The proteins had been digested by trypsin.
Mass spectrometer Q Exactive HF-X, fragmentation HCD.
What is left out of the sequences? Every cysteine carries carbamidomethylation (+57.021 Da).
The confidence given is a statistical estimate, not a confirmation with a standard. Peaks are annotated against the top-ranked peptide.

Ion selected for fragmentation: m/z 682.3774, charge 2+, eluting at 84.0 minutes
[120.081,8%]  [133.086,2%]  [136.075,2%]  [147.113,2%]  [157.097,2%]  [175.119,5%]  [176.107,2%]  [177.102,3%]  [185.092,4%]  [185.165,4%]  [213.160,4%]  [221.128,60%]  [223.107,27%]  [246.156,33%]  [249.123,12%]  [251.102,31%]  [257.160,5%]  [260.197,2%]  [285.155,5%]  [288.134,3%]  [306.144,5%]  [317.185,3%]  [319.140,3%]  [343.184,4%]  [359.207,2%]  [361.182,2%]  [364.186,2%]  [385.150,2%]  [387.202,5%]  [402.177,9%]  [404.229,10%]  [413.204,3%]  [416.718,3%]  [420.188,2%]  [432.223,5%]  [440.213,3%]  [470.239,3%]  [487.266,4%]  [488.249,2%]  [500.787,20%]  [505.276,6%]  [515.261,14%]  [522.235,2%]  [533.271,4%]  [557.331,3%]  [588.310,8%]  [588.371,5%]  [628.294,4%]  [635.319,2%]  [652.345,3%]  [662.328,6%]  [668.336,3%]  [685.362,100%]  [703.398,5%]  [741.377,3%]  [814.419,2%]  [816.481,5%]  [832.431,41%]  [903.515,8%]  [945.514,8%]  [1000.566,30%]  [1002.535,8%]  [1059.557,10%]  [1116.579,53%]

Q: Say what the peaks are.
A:
| m/z | ion |
|---|---|
| 147.113 | y(1) |
| 260.197 | y(2) |
| 588.371 | y(6) |
| 703.398 | y(7) |
| 816.481 | y(8) |
| 903.515 | y(9) |
| 1000.566 | y(10) |
| 500.787 | y(10)^2+ |
| 557.331 | y(11)^2+ |
| 251.102 | b(2) |
| 364.186 | b(3) |
| 223.107 | a(2) |
| 413.204 | PSLD internal |
| 136.075 | imm(Y) |

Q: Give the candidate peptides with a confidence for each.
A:
1. SYLPSLDSGAILK: 0.99
Probably mixed in: TFGGGLFPGGIDAR (2+), giving y(1) 175.119, y(2) 246.156, b(2) 249.123, b(3) 306.144, y(3) 361.182, b(5) 420.188, b(6) 533.271, y(6) 588.310, y(7) 685.362, y(8) 832.431, y(9) 945.514, y(10) 1002.535, y(11) 1059.557, y(12) 1116.579